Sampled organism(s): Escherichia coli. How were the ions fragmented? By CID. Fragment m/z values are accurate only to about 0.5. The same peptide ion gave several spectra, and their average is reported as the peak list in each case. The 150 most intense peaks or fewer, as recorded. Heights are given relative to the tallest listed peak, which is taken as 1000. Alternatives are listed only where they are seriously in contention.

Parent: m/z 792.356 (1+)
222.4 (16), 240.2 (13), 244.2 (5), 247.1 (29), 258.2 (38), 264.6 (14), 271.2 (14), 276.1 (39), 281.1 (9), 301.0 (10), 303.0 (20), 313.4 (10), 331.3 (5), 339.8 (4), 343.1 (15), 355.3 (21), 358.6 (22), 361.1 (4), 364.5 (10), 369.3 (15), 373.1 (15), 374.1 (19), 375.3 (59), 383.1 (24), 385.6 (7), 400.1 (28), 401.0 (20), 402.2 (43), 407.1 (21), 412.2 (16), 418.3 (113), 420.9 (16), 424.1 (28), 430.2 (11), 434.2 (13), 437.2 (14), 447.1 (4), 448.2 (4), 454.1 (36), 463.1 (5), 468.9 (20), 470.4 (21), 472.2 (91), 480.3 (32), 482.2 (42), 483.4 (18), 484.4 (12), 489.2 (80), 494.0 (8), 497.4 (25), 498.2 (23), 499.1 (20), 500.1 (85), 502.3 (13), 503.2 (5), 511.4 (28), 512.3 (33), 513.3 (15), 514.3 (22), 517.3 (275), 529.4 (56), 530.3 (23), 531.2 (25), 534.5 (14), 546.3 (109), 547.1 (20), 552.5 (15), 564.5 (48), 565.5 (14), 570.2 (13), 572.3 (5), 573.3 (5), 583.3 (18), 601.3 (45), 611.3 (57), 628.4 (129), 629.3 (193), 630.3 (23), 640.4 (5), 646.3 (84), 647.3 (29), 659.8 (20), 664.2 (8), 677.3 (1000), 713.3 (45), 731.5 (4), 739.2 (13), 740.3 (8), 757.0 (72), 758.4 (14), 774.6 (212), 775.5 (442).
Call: DMGNVEK, probability 99%
Modified residues: none | Elemental formula: C31H53N9O13S | Matched intensity: 51% | Cleavages seen: 5 of 6 | Protein: Pyruvate formate-lyase 1-activating enzyme (pflA, P0A9N4) | Order not fixed by the main ion series: G3-N4
Peak identities: 418.3 is b4 | 472.2 is y4-NH3 | 517.3 is b5 | 546.3 is y5 | 628.4 is b6-H2O | 646.3 is b6 | 647.3 is b6 M+1 | 677.3 is y6 | 775.5 is p-NH3